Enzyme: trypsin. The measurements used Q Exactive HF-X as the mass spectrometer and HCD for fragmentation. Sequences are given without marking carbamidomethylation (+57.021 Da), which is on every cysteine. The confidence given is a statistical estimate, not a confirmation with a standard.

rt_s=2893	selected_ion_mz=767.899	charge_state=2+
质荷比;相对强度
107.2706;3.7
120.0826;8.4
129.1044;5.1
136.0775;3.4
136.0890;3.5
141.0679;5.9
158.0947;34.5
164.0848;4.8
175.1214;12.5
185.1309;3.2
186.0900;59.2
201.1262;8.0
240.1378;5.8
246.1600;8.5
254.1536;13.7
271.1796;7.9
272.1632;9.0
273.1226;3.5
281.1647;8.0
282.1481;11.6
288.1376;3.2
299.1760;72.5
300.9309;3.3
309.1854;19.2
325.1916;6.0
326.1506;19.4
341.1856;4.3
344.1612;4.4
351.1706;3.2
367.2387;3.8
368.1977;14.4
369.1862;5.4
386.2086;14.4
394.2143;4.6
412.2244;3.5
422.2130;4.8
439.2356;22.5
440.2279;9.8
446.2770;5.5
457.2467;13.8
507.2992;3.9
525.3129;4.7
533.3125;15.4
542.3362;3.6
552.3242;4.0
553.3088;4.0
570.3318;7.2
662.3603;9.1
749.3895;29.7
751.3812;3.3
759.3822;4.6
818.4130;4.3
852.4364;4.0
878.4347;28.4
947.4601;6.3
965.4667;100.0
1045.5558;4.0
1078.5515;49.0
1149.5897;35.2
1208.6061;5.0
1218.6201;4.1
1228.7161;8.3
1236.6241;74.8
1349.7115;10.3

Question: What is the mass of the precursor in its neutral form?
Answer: Applying (m/z − 1.00728) × 2 yields 1533.783 Da.

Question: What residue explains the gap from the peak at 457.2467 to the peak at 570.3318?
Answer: gap=113.0851; residue=leucine or isoleucine (L/I); residue mass=113.0841

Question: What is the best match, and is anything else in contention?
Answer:
#1 NALSALSESESSIAR	99%

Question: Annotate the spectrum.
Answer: 158.0947 -> a2, 175.1214 -> y1, 185.1309 -> internal AL, 186.0900 -> b2, 201.1262 -> internal LS, 246.1600 -> y2, 254.1536 -> internal ALS-18, 271.1796 -> a3, 272.1632 -> internal ALS, 281.1647 -> b3-18, 282.1481 -> b3-17, 299.1760 -> b3, 368.1977 -> b4-18, 369.1862 -> b4-17, 386.2086 -> b4, 439.2356 -> b5-18, 446.2770 -> y4, 457.2467 -> b5, 533.3125 -> y5, 542.3362 -> a6, 552.3242 -> b6-18, 553.3088 -> b6-17, 570.3318 -> b6, 662.3603 -> y6, 749.3895 -> y7, 759.3822 -> precursor-17(2+), 878.4347 -> y8, 947.4601 -> y9-18, 965.4667 -> y9, 1078.5515 -> y10, 1149.5897 -> y11, 1218.6201 -> y12-18, 1236.6241 -> y12, 1349.7115 -> y13

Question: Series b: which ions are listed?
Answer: b2, b3, b4, b5 and b6.